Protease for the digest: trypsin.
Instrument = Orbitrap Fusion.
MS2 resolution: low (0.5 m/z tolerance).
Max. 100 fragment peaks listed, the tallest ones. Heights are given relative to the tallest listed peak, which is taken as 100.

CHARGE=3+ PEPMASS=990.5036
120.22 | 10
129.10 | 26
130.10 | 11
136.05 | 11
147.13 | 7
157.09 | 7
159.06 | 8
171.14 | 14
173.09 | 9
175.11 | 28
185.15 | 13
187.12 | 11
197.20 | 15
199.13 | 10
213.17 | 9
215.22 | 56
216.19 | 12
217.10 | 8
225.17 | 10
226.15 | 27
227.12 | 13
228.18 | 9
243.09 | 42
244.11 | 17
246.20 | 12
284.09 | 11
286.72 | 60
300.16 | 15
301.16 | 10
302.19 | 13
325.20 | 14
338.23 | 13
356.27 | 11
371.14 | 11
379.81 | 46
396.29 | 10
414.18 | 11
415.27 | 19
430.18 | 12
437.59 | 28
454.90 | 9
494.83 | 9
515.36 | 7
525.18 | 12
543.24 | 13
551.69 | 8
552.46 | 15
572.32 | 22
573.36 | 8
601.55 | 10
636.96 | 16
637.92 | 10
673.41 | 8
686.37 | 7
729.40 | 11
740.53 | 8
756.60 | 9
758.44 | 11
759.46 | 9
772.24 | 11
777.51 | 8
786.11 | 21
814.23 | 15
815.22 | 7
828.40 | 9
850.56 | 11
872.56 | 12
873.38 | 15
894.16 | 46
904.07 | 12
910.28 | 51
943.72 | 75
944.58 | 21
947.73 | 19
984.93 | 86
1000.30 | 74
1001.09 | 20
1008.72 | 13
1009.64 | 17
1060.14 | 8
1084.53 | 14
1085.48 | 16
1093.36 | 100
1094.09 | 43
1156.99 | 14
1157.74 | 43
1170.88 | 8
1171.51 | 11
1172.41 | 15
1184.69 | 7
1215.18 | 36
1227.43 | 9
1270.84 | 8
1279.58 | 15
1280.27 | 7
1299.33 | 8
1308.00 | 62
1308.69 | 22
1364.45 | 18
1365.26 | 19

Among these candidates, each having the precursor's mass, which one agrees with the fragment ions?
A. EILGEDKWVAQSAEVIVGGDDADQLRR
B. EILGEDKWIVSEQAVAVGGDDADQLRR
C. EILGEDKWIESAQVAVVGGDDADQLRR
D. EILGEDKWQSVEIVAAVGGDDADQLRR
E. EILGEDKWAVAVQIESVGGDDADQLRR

B, namely EILGEDKWIVSEQAVAVGGDDADQLRR.

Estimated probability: 99%
Annotation: 1093.36 (y20++); 943.72 (y18++); 1000.30 (y19++); 1308.00 (y24++); 286.72 (y4++); 215.22 (a2); 379.81 (y6++); 894.16 (y17++); 243.09 (b2); 175.11 (y1); 572.32 (y4); 786.11 (y15++); 947.73 (y26+++); 1364.45 (y25++); 1085.48 (y10-NH3); 636.96 (y12++); 873.38 (y7); 1279.58 (y23++); 1156.99 (y21++); 1084.53 (b9 or y10-H2O); 338.23 (b3-H2O); 356.27 (b3); 758.44 (y6); 850.56 (y16++); 225.17 (b2-H2O); 494.83 (y8++); 573.36 (y4 iso1); 551.69 (y10++); 740.53 (y6-H2O); 159.06 (immonium W); 157.09 (y1-H2O); 686.37 (y13++); 1184.69 (y11-NH3)